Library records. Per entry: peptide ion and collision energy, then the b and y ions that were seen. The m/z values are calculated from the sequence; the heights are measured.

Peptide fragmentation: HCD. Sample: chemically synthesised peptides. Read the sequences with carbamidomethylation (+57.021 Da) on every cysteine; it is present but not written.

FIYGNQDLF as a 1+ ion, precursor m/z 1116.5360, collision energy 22
(522.256, 7) (y4+)
(595.287, 13) (b5+)
(636.299, 8) (y5+)
(693.320, 18) (y6+)
(723.346, 41) (b6+)
(838.373, 65) (b7+)
(856.384, 100) (y7+)
(951.457, 92) (b8+)

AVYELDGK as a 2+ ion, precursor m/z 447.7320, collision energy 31
(147.113, 28) (y1+)
(171.113, 35) (b2+)
(204.134, 39) (y2+)
(319.161, 22) (y3+)
(362.679, 8) (y6++)
(432.245, 37) (y4+)
(561.288, 29) (y5+)
(724.351, 100) (y6+)

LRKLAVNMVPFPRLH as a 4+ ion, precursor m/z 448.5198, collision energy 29
(156.077, 100) (y1+)
(261.661, 9) (y4++)
(269.161, 13) (y2+)
(341.242, 5) (b6++)
(383.722, 30) (y6++)
(398.264, 10) (b7++)
(425.262, 10) (y3+)
(433.256, 7) (y7++)
(463.784, 28) (b8++)
(511.371, 4) (b4+)
(513.318, 23) (b9++)
(522.315, 59) (y4+)
(561.844, 6) (b10++)
(582.409, 10) (b5+)
(635.379, 21) (b11++)
(669.383, 16) (y5+)
(681.477, 7) (b6+)
(766.436, 49) (y6+)
(865.504, 4) (y7+)

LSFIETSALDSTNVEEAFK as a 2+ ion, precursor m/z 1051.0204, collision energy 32
(147.113, 21) (y1+)
(201.123, 26) (b2+)
(294.181, 33) (y2+)
(348.192, 100) (b3+)
(365.218, 43) (y3+)
(461.276, 29) (b4+)
(494.261, 58) (y4+)
(590.318, 15) (b5+)
(623.304, 72) (y5+)
(691.366, 8) (b6+)
(722.372, 26) (y6+)
(836.415, 28) (y7+)
(849.435, 10) (b8+)
(937.463, 28) (y8+)
(1024.495, 67) (y9+)
(1139.521, 100) (y10+)
(1252.606, 79) (y11+)
(1323.643, 59) (y12+)
(1410.675, 67) (y13+)
(1511.722, 58) (y14+)
(1640.765, 35) (y15+)
(1753.849, 7) (y16+)